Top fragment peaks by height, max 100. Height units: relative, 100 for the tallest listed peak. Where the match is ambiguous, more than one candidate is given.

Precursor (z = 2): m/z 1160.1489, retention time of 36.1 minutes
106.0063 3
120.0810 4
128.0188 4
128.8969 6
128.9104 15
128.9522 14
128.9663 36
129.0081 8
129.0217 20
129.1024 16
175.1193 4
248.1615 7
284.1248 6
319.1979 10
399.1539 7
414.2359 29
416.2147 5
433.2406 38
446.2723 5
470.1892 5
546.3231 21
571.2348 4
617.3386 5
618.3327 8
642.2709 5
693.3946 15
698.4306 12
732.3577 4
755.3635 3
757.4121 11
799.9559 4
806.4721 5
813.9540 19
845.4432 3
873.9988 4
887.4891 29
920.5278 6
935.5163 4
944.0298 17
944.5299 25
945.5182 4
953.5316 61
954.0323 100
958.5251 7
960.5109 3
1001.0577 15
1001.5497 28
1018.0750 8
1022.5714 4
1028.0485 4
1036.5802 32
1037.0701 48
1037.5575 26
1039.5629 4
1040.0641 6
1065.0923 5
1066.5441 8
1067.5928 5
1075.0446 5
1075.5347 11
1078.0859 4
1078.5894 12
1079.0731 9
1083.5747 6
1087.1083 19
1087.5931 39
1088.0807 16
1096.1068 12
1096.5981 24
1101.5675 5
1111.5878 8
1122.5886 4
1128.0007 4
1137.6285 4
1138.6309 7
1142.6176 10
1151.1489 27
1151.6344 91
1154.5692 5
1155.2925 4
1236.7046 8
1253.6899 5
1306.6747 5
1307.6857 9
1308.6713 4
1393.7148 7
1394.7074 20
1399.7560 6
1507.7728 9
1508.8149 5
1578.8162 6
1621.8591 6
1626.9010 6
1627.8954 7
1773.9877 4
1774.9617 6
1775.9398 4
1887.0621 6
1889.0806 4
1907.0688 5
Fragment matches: imm. F at 120.0810, y1-H2O at 129.1024, y2 at 248.1615, y3 at 319.1979, b4 at 414.2359, y4-NH3 at 416.2147, y4 at 433.2406, y5 at 546.3231, y11-H2O 2+ at 618.3327, y6 at 693.3946, b6 at 698.4306, b14 2+ at 757.4121, y7 at 806.4721, b15 2+ at 813.9540, b16 2+ at 887.4891, y8 at 920.5278, b17-NH3 2+ at 935.5163, b17 2+ at 944.0298, y17-H2O 2+ at 944.5299, y17 2+ at 953.5316, y17 2+ isotope at 954.0323, b18 2+ at 1001.0577, b19-NH3 2+ at 1028.0485, b19 2+ at 1036.5802, y19 2+ at 1039.5629, y19 2+ isotope at 1040.0641, y9-NH3 at 1066.5441, b20-H2O 2+ at 1078.0859, b20-NH3 2+ at 1078.5894, y9 at 1083.5747, b20 2+ at 1087.1083, y20-NH3 2+ at 1087.5931, y20 2+ at 1096.1068, b11 at 1137.6285, p-H2O 2+ at 1151.1489, p-NH3 2+ at 1151.6344, b12 at 1236.7046, y11 at 1253.6899, b13 at 1399.7560, y14-NH3 at 1507.7728, y15 at 1621.8591, b15 at 1626.9010, b15 isotope at 1627.8954, b16 at 1773.9877, b17 at 1887.0621
Suggested sequence: KLGDKRPAAEAVYNLFINATK, 0.99
PTMs: none; Mass error: +3.7 ppm; Bond coverage: 15 of 20; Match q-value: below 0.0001; Protein: Tetratricopeptide TPR_2 repeat protein (Amuc_0544, B2UP12); Protein positions: 608-628; Taxon: Akkermansia muciniphila
Looks chimeric with: GIPADDATAISGQYLLDGNGTIR [z=2] - y1 at 175.1193, y4 at 446.2723, y6 at 617.3386, y12 at 1306.6747, y13 at 1393.7148

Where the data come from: Organism: Akkermansia muciniphila ATCC BAA-835. Sample details: strain: MucT (ATCC BAA-835); material: cells; medium: basal medium; treatment: vehicle control; time: 12 h. The protein sample was treated with trypsin for digestion. Setup: Orbitrap Exploris 480, HCD.